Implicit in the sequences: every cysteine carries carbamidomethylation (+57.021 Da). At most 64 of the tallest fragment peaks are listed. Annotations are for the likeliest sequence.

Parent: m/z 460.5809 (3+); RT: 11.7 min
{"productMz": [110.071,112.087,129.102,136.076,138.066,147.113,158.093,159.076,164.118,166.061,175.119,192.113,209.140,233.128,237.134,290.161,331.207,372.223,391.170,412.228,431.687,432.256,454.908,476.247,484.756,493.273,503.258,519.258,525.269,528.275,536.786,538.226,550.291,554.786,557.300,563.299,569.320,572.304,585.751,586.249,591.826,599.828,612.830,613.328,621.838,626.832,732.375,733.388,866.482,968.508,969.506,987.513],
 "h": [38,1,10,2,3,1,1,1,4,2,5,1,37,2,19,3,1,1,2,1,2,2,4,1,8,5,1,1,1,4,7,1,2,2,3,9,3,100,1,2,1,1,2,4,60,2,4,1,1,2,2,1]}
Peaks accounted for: y1 +R (175.119) | y3 +VG (331.207) | y4 +T (432.256) | y5 +H (569.320) | y6 +Y (732.375) | y8++ +PR (493.273) | y9++ +S (536.786) | y10++ +A (572.304) | y11++ +V (621.838) | b2 +HV (237.134) | b9++ (525.269) | y1-NH3 (158.093) | y8-NH3 (968.508) | y8-NH3++ (484.756) | y9-NH3++ (528.275) | y10-H2O++ (563.299) | y11-H2O++ (612.830) | y11-NH3++ (613.328) | b3-H2O (290.161) | a2 (209.140) | precursor-NH3+++ (454.908) | internal-AS (159.076) | internal-ASPR (412.228) | Imm-H (110.071) | Imm-R-NH3 (112.087) | Imm-Y (136.076) | y8-NH3 13C (969.506)
Peptide: HVASPRYHTVGR
Match probability: 99%
Modified residues: none | Theoretical neutral mass: 1378.7218 Da | Precursor mass error: -0.7 ppm | Share of listed intensity explained: 86% | Residues whose order the peaks leave open: P5-R6, V10-G11

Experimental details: Sample conditions: run type: standard. Precursor fragmentation: HCD. Source: synthetic peptides.